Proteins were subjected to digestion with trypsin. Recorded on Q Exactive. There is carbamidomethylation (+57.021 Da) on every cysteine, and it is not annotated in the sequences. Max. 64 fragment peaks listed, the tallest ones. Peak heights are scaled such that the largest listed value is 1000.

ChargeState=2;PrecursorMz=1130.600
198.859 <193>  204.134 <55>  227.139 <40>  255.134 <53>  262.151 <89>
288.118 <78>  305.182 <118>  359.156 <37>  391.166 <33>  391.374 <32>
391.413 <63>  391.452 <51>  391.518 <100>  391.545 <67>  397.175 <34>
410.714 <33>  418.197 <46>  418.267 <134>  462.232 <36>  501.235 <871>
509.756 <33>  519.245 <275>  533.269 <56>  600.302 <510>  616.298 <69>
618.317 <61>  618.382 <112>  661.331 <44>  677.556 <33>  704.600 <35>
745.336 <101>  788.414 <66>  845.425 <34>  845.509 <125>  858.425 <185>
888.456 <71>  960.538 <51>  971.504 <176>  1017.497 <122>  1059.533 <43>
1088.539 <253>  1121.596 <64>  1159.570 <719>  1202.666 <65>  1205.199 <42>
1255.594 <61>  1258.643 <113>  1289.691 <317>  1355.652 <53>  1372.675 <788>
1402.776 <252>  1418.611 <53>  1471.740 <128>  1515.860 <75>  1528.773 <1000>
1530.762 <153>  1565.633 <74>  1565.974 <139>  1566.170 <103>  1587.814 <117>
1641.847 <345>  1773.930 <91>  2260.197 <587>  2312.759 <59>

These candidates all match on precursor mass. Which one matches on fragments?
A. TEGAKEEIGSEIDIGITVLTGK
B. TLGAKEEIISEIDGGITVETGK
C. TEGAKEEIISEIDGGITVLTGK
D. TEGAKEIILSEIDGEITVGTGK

Answer: C
Matched b and y fragment ions: 12 for A, 2 for B, 17 for C and 6 for D.

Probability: 0.99
Matched peaks:
204.134: y2
288.118: b3
305.182: y3
359.156: b4
418.267: y4
616.298: b6
618.382: y6
745.336: b7
845.509: y9
858.425: b8
960.538: y10
971.504: b9
1121.596: parent-18^2
1202.666: y12
1289.691: y13
1402.776: y14
1515.860: y15
1773.930: y17
2260.197: parent